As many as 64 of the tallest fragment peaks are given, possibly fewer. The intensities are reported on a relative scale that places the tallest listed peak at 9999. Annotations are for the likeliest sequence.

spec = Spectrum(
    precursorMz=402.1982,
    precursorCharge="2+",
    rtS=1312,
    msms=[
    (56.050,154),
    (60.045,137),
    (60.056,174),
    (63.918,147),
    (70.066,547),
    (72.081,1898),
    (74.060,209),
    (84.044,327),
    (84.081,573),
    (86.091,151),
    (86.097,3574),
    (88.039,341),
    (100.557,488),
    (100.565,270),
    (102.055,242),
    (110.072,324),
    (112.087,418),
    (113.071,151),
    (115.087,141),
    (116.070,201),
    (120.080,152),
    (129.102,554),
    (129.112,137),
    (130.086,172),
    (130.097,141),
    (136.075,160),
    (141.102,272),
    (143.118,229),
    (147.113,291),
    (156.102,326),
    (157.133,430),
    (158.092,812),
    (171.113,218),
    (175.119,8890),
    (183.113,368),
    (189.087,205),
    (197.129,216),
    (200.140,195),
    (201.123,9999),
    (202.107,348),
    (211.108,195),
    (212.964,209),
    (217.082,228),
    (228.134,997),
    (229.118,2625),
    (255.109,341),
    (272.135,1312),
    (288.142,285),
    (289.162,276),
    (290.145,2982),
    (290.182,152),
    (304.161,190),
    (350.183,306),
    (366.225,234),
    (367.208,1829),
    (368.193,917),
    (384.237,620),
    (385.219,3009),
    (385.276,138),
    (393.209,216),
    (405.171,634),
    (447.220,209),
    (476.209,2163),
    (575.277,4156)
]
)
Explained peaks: y1 +R at 175.12 | y2 +D at 290.15 | y3 +D at 405.17 | y4 +A at 476.21 | y5 +V at 575.28 | y5^2 at 288.14 | b2 +DI at 229.12 | y1-NH3 at 158.09 | y2-H2O at 272.14 | b2-H2O at 211.11 | a1 at 88.04 | a2 at 201.12 | VA-CO internal at 143.12 | VA internal at 171.11 | Imm-V at 72.08 | Imm-L/I at 86.10 | Imm-R-NH3 at 112.09 | Imm-R at 129.11
Candidate: DIVADDR
Estimated probability: 0.98
Modifications: none
Elemental formula: C32H54N10O14
Precursor error: -0.3 ppm
Matched intensity: 69%
Bond coverage: 5 of 6
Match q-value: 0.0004
From protein: N-fatty-acyl-amino acid synthase/hydrolase PM20D1 (PM20D1, Q2T9M7)
Position in protein: 380-386
Precursor neutral mass: 802.382 Da
Residues the ladder does not order: D1-I2

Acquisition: Sample source (organism): Bos taurus. Sample conditions: strain: German Holstein; material: kidney cortex and medulla; medium: total mixed ration, 15% crude protein. Proteolysis was carried out with trypsin. Spectrometer: Q Exactive HF.